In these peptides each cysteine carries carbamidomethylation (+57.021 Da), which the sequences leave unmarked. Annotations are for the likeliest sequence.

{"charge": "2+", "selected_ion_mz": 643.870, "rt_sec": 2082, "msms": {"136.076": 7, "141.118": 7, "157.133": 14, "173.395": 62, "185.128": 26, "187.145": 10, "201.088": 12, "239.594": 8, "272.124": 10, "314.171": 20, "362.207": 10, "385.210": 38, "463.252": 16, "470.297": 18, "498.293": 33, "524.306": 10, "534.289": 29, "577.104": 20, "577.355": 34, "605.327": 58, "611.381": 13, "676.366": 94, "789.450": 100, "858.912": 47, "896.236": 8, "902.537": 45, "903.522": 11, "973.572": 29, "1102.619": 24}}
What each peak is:
789.450,y8
676.366,y7
605.327,y6
902.537,y9
385.210,b4
498.293,b5
534.289,y5
973.572,y10
185.128,b2
1102.619,y11
314.171,b3
470.297,a5
463.252,y4
157.133,a2
611.381,b6
201.088,int. AE
362.207,y3
272.124,int. AEA
Interpretation: LAEALLAAATNTK (99%)
PTMs: none; Molecular formula: C56H99N15O19; Matched intensity: 72%; Backbone bonds with an ion: 9 of 12; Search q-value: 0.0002; From protein: Recombination protein RecR (recR, A0A0D8FTF8); Location: 42-54; Species: Ferrimicrobium acidiphilum; Order not shown by the fragments: L1-A2, N11-K13

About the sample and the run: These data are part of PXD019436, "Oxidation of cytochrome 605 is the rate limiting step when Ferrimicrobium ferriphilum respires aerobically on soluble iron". Sample origin: Ferrimicrobium acidiphilum DSM 19497. Sample details: run type: fraction series; strain: DSM 19497; material: cells; fraction: basic reverse phase fraction 03. Digestion enzyme: trypsin. Fragmentation: HCD; instrument: Orbitrap Fusion.